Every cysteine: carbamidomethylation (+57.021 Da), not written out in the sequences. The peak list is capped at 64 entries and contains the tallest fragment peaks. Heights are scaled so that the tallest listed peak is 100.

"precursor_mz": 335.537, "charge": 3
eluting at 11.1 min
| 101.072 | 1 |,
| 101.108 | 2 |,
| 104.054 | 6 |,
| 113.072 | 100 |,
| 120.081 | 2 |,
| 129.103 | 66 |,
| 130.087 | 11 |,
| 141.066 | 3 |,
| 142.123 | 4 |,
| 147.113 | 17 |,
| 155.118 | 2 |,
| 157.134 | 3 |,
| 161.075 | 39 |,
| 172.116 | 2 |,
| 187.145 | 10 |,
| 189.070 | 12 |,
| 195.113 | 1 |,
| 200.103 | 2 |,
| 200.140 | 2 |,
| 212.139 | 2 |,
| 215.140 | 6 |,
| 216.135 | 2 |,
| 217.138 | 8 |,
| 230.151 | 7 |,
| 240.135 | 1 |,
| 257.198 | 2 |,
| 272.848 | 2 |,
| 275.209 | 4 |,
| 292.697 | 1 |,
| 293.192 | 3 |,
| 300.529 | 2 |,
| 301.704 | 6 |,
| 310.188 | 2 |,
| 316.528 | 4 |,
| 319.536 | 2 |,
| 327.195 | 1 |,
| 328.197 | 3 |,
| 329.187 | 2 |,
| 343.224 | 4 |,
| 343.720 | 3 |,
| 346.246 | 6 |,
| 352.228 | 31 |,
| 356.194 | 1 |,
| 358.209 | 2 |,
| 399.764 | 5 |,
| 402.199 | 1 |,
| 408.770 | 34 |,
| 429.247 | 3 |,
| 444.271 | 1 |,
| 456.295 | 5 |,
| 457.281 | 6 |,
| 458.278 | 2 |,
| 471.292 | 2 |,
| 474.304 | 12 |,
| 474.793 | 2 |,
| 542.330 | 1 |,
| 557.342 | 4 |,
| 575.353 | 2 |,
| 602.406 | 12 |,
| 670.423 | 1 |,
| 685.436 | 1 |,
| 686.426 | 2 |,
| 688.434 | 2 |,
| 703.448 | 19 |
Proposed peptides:
- GMITKQAKK, 0.99
Modified residues: none | Elemental formula: C43H81N13O12S | Calculated monoisotopic mass: 1003.5848 Da | Matched intensity: 69% | Bond coverage: 8 of 8 | Measured neutral mass: 1003.589 Da | Stretches of unproven order: none
Fragment assignments:
mz,ion
129.103,y1-H2O
161.075,a2
408.770,y7^2
352.228,y6^2
703.448,y6
147.113,y1
602.406,y5
474.304,y4
189.070,b2
130.087,y1-NH3
187.145,int. IT-CO
230.151,int. TK
104.054,imm M
346.246,y3
215.140,int. IT
457.281,y4-NH3
301.704,y5^2
456.295,y4-H2O
399.764,y7-H2O^2
343.224,y6-H2O^2
316.528,y8^3
275.209,y2
429.247,int. TKQA
328.197,int. KQA
293.192,y5-NH3^2
358.209,int. TKQ
200.140,int. AK
212.139,int. TK-H2O
200.103,int. QA
471.292,int. ITKQ
272.848,y7^3
257.198,y2-H2O
101.108,imm K
686.426,y6-NH3
685.436,y6-H2O
101.072,imm Q

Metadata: Sample from Homo sapiens. Recorded for this sample: material: cells; extract: HLA class I bound peptides (immunoprecipitation); method: Q Exactive. Fragmentation type: HCD.